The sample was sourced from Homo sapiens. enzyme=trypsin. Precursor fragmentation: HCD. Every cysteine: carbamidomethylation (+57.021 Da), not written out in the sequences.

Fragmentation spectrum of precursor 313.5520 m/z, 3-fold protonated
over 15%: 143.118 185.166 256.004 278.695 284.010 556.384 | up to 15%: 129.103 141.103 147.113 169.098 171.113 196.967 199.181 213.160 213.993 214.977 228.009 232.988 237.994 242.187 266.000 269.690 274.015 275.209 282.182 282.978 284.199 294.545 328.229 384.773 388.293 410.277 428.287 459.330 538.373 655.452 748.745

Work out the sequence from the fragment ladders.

Precursor m/z = 313.5520, charge = 3+, neutral mass = 937.634 Da.

Take water plus a proton (19.018) as the start and read the y series from the C-terminus:
y1 147.113: +128.095 = K
y2 275.209: +128.096 = K
y3 388.293: +113.084 = L/I
y4 459.330: +71.037 = A
y5 556.384: +97.054 = P
y6 655.452: +99.068 = V
From the last y ion to the intact peptide (MH+): 283.19 = a gap that this step does not resolve

Reading the b ions from the N-terminus, with a proton (1.007) as the start:
b2 171.113: +170.106 = a gap that fits A + V, or G + L/I (order open)
b3 284.199: +113.086 = L/I

Partial sequence: [170.106 Da]LVPALKK. Read L as L or I.

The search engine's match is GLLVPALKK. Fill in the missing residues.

170.106: GL, 170.106 by calculation
Peptide mass: 937.632 Da (calculated).

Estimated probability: 99%
Peak assignments: {"y1": 147.113, "y2": 275.209, "y3": 388.293, "y4": 459.330, "y5": 556.384, "y5^2": 278.695, "y6": 655.452, "y6^2": 328.229, "y7^2": 384.773, "y8^3": 294.545, "b2": 171.113, "b3": 284.199, "y1-H2O": 129.103, "a2": 143.118, "internal-PA-CO": 141.103, "internal-PA": 169.098, "internal-LV-CO": 185.166, "internal-LV": 213.160, "internal-LK": 242.187, "internal-PAL": 282.182, "internal-PALK": 410.277}